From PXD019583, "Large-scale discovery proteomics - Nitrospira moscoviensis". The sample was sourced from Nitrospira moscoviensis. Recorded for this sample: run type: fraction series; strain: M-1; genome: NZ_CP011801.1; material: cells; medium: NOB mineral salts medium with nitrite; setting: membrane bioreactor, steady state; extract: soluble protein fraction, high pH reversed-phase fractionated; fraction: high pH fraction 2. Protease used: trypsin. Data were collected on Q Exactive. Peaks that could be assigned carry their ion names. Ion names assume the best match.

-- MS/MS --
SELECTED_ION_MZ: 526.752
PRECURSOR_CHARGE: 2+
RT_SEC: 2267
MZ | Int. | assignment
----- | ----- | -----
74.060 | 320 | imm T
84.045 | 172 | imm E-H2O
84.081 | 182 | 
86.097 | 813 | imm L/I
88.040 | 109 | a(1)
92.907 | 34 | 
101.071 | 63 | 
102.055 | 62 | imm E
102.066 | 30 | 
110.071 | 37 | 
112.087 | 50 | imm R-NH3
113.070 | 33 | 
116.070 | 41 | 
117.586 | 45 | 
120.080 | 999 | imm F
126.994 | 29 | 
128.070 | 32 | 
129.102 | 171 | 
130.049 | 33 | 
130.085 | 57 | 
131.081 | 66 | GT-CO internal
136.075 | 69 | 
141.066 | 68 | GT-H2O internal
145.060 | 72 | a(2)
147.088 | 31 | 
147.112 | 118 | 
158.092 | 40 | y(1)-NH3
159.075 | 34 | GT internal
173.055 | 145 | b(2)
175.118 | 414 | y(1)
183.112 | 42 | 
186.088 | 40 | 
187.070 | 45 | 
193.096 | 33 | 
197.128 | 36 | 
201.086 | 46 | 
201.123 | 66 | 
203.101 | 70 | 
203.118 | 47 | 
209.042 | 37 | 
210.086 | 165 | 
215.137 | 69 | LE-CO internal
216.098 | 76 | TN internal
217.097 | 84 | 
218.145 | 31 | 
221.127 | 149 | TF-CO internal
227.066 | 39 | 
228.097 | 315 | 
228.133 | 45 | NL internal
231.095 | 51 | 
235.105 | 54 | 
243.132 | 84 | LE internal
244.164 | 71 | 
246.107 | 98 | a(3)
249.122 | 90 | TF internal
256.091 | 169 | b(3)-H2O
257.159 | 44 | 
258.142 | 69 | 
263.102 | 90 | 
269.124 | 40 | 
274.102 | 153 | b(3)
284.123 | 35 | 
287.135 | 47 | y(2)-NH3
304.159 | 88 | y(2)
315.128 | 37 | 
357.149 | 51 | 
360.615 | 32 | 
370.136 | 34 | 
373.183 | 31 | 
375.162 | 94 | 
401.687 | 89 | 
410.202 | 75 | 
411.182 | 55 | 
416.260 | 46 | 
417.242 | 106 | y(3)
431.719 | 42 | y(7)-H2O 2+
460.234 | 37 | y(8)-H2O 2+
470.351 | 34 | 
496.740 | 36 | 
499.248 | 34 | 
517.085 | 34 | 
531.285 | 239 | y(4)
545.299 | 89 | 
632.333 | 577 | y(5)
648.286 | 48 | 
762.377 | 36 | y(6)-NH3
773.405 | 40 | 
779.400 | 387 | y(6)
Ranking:
  DGTFTNLER | 99%
Modified residues: none; Theoretical neutral mass: 1051.4934 Da; Matched intensity: 63%; Measured neutral mass: 1051.489 Da; Stretches of unproven order: D1-G2